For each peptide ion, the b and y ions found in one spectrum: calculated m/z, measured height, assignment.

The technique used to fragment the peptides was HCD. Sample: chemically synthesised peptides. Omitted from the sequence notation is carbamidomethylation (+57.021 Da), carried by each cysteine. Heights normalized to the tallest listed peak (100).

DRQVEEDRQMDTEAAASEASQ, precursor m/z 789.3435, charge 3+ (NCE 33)
mz[147.076]=100 = y1
mz[234.108]=48 = y2
mz[305.146]=6 = y3
mz[400.194]=3 = b3
mz[514.741]=3 = b8^2
mz[521.220]=3 = y5
mz[578.771]=2 = b9^2
mz[592.257]=4 = y6
mz[628.305]=5 = b5
mz[644.291]=10 = b10^2
mz[701.804]=34 = b11^2
mz[752.328]=4 = b12^2
mz[757.348]=8 = b6
mz[805.342]=3 = y15^2
mz[816.850]=27 = b13^2
mz[852.368]=31 = b14^2
mz[872.374]=7 = b7
mz[887.887]=31 = b15^2
mz[923.405]=19 = b16^2
mz[966.921]=11 = b17^2
mz[1031.443]=36 = b18^2
mz[1066.961]=12 = b19^2
mz[1110.477]=8 = b20^2

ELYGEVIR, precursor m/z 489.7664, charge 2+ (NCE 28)
mz[175.119]=11 = y1
mz[243.134]=19 = b2
mz[288.203]=13 = y2
mz[368.703]=37 = y6^2
mz[387.271]=29 = y3
mz[425.245]=1 = y7^2
mz[516.314]=18 = y4
mz[573.336]=100 = y5
mz[736.399]=76 = y6
mz[849.483]=2 = y7

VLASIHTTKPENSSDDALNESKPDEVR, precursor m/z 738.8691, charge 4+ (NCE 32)
mz[175.119]=9 = y1
mz[213.160]=41 = b2
mz[274.187]=33 = y2
mz[284.197]=10 = b3
mz[308.158]=4 = y5^2
mz[371.229]=9 = b4
mz[372.206]=3 = y6^2
mz[403.230]=16 = y3
mz[415.722]=6 = y7^2
mz[480.243]=2 = y8^2
mz[484.313]=2 = b5
mz[518.257]=3 = y4
mz[537.265]=13 = y9^2
mz[589.332]=1 = b11^2
mz[593.807]=4 = y10^2
mz[615.310]=100 = y5
mz[621.372]=7 = b6
mz[629.325]=9 = y11^2
mz[667.971]=9 = y18^3
mz[686.839]=8 = y12^2
mz[710.670]=3 = y19^3
mz[722.420]=4 = b7
mz[743.405]=12 = y6
mz[744.352]=7 = y13^2
mz[778.035]=11 = y21^3
mz[787.868]=8 = y14^2
mz[790.899]=2 = b15^2
mz[823.467]=3 = b8
mz[823.721]=28 = y22^3
mz[830.437]=26 = y7
mz[848.413]=8 = b16^2
mz[861.416]=6 = y23^3
mz[883.931]=18 = b17^2
mz[888.406]=10 = y16^2
mz[890.427]=8 = y24^3
mz[893.763]=1 = b25^3
mz[914.106]=35 = y25^3
mz[940.473]=5 = b18^2
mz[951.562]=5 = b9
mz[951.800]=6 = y26^3
mz[959.479]=12 = y8
mz[997.495]=4 = b19^2
mz[1001.453]=28 = y18^2
mz[1062.016]=2 = b20^2
mz[1065.501]=5 = y19^2
mz[1073.522]=21 = y9
mz[1105.532]=2 = b21^2
mz[1116.025]=4 = y20^2
mz[1166.549]=6 = y21^2
mz[1169.580]=2 = b22^2
mz[1186.606]=4 = y10
mz[1235.078]=2 = y22^2
mz[1257.643]=2 = y11
mz[1372.670]=2 = y12

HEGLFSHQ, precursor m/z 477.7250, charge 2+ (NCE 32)
mz[147.076]=64 = y1
mz[267.109]=100 = b2
mz[284.135]=73 = y2
mz[324.130]=16 = b3
mz[344.674]=8 = y6^2
mz[371.167]=28 = y3
mz[404.690]=21 = b7^2
mz[437.214]=35 = b4
mz[518.236]=14 = y4
mz[584.283]=31 = b5
mz[671.315]=75 = b6
mz[688.341]=53 = y6
mz[808.374]=11 = b7
mz[817.384]=36 = y7

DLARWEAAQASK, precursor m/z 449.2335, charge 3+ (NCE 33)
mz[147.113]=17 = y1
mz[229.118]=15 = b2
mz[234.145]=25 = y2
mz[305.182]=20 = y3
mz[421.711]=1 = b7^2
mz[433.241]=8 = y4
mz[456.257]=6 = b4
mz[504.278]=17 = y5
mz[523.773]=7 = y9^2
mz[559.291]=100 = y10^2
mz[575.315]=18 = y6
mz[615.833]=3 = y11^2
mz[642.336]=6 = b5
mz[704.357]=3 = y7
mz[771.378]=11 = b6
mz[842.416]=5 = b7
mz[890.437]=4 = y8
mz[913.453]=2 = b8